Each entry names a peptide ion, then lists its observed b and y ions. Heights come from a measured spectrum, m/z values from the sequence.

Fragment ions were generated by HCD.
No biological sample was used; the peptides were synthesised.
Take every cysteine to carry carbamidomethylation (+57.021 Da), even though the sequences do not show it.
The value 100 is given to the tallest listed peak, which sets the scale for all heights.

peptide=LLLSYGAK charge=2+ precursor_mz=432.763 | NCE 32
147.113 10 y1
218.150 9 y2
227.175 27 b2
275.171 27 y3
438.235 27 y4
525.267 42 y5
638.351 100 y6
751.435 29 y7

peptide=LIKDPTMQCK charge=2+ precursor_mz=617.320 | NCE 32
147.113 16 y1
227.175 9 b2
307.143 15 y2
355.270 2 b3
382.675 5 y6++
435.202 5 y3
470.297 24 b4
504.236 47 y8++
560.778 11 y9++
566.242 12 y4
667.290 5 y5
764.343 100 y6
799.438 1 b7
879.370 45 y7
927.497 2 b8
1007.465 40 y8
1087.527 7 b9
1120.549 4 y9

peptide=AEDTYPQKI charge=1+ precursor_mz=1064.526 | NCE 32
201.087 6 b2
260.197 36 y2
316.114 5 b3
388.255 4 y3
417.162 16 b4
485.308 100 y4
580.225 7 b5
648.372 10 y5
749.419 7 y6
864.446 4 y7

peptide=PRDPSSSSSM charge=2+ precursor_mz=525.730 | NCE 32
150.058 100 y1
237.090 88 y2
254.161 11 b2
277.140 5 b5++
320.656 9 b6++
324.122 6 y3
364.172 5 b7++
369.188 25 b3
407.688 4 b8++
451.204 2 b9++
466.241 2 b4
553.273 26 b5
640.305 30 b6
727.337 47 b7
814.369 56 b8
901.401 37 b9
953.399 4 y9

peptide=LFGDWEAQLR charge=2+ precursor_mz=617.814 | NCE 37
175.119 28 y1
261.160 15 b2
288.203 8 y2
318.181 4 b3
416.262 8 y3
433.208 3 b4
487.299 44 y4
616.341 33 y5
802.421 67 y6
917.448 17 y7
974.469 100 y8
1121.537 23 y9

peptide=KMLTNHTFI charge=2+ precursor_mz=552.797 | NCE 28
132.102 12 y1
260.143 14 b2
279.170 64 y2
316.164 2 y5++
363.192 30 b6++
373.227 12 b3
380.218 9 y3
413.716 100 b7++
474.274 3 b4
487.250 69 b8++
517.277 14 y4
588.317 6 b5
631.320 8 y5
725.376 30 b6
732.367 23 y6
826.424 42 b7
845.452 45 y7
973.492 6 b8
976.492 36 y8

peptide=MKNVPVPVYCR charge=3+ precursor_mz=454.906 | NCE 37
175.119 20 y1
260.143 6 b2
285.657 6 b5++
335.150 8 y2
347.671 10 y5++
374.186 8 b3
473.254 13 b4
498.213 53 y3
552.287 1 y9++
570.307 15 b5
597.281 43 y4
669.375 3 b6
694.334 100 y5
793.403 1 y6

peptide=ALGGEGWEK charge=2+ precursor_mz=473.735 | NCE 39
147.113 21 y1
185.128 40 b2
242.150 3 b3
276.155 43 y2
462.235 21 y3
519.256 43 y4
648.299 9 y5
705.320 15 y6
762.342 100 y7
875.426 4 y8

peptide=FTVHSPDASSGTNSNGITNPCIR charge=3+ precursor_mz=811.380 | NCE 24
175.119 11 y1
273.147 5 y4++
515.235 6 b10++
545.286 60 y4
572.283 10 b5
651.291 5 b13++
659.329 32 y5
673.828 5 y12++
694.807 15 b14++
745.854 3 y14++
751.829 6 b15++
760.377 100 y6
780.340 29 b16++
789.370 5 y15++
836.882 8 b17++
855.400 10 b8
873.461 11 y7
887.406 5 b18++
930.483 32 y8
942.432 10 b9
944.427 6 b19++
1029.464 3 b10
1044.526 15 y9
1086.485 8 b11
1131.557 11 y10
1187.533 10 b12
1245.600 5 y11
1301.576 5 b13
1388.608 5 b14

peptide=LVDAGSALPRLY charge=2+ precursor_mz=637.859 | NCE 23
182.081 2 y1
213.160 50 b2
295.165 2 y2
328.187 33 b3
399.224 21 b4
451.266 3 y3
456.245 11 b5
490.780 4 b10++
531.783 8 y10++
543.277 11 b6
547.322 10 b11++
548.319 100 y4
581.317 5 y11++
614.314 18 b7
661.403 37 y5
727.398 28 b8
732.440 34 y6
819.472 29 y7
824.451 1 b9
876.494 62 y8
947.531 25 y9
980.552 2 b10
1062.558 97 y10
1093.636 1 b11
1161.626 4 y11

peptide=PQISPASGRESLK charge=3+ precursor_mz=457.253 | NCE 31
147.113 22 y1
226.119 66 b2
260.197 3 y2
339.203 10 b3
347.229 3 y3
388.717 2 y7++
424.235 4 y8++
426.235 12 b4
447.743 1 b9++
472.762 100 y9++
476.271 1 y4
512.265 2 b10++
516.278 70 y10++
555.781 11 b11++
572.820 39 y11++
594.325 2 b6
612.323 5 b12++
636.849 19 y12++
689.394 6 y6
776.426 16 y7
847.463 13 y8
944.516 27 y9
1031.548 17 y10
1110.554 2 b11